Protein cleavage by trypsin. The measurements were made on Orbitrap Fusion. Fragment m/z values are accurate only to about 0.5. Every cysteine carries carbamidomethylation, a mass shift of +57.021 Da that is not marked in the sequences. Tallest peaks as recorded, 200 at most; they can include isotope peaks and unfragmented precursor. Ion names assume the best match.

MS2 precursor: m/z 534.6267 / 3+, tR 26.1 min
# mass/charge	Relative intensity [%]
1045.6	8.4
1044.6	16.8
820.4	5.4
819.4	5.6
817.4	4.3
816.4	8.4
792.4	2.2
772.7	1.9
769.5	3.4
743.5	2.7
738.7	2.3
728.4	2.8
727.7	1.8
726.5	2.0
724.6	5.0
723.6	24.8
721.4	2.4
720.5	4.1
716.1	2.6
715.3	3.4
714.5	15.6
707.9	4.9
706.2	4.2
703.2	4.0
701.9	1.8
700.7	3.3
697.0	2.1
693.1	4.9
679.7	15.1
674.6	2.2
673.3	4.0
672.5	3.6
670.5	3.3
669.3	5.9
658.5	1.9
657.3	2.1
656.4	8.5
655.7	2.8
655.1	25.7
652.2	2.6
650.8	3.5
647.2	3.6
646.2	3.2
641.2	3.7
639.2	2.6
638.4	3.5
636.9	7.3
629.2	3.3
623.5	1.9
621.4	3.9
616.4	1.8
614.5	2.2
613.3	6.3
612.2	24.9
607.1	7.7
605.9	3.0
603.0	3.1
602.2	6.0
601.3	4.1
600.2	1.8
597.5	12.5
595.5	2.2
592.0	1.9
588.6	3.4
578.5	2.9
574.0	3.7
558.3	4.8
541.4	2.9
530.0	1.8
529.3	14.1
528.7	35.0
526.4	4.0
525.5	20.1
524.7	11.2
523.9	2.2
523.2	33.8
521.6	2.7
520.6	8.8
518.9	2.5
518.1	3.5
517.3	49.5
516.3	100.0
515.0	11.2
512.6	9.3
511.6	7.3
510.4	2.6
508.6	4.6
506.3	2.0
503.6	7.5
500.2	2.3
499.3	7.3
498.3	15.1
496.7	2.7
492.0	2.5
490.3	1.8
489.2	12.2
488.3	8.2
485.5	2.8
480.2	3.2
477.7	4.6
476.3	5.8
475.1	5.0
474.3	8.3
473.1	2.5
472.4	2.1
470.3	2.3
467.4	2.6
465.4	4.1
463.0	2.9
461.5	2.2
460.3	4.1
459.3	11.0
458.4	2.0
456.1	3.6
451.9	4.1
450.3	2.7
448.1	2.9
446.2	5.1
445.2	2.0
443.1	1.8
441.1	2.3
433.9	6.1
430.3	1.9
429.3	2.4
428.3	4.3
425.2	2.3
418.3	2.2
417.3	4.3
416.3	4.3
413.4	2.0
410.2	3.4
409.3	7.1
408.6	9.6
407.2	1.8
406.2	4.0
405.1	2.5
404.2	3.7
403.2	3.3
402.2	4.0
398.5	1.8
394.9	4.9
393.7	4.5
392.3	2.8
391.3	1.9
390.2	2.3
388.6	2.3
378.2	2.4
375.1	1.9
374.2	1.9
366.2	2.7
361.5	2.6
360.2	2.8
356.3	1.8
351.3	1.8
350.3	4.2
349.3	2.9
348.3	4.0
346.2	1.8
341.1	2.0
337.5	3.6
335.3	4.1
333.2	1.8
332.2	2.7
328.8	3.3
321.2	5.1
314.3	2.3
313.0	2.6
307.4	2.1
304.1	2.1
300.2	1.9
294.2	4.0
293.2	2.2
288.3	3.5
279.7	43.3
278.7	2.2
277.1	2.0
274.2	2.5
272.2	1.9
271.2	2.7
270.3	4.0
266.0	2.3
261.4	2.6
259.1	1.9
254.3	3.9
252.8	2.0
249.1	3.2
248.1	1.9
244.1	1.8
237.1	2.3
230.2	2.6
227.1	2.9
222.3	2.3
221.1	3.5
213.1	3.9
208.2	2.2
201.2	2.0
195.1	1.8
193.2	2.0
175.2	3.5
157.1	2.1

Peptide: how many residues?
Its length is 12 residues.

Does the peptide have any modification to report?
No reportable modification.

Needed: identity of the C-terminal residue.
Arginine, R.

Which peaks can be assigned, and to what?
y1 +R (175.2), y4 +INR (558.3), y4 2+ (279.7), y9 2+ (597.5), y10 2+ +D (655.1), y11 3+ +R (489.2), b2 +HR (294.2), b6 (816.4), b6 2+ (408.6), b8 +ID (1044.6), b8 2+ (523.2), b11 2+ +INR (714.5), y8-H2O 2+ (515.0), precursor-H2O 3+ (528.7), b6 isotope (817.4), b8 isotope (1045.6)

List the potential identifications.
HRDFLFIDINRR 0.99

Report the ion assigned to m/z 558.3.
The annotation at m/z 558.3 is y4, which stands for the last 4 residues (INRR), charge 1+.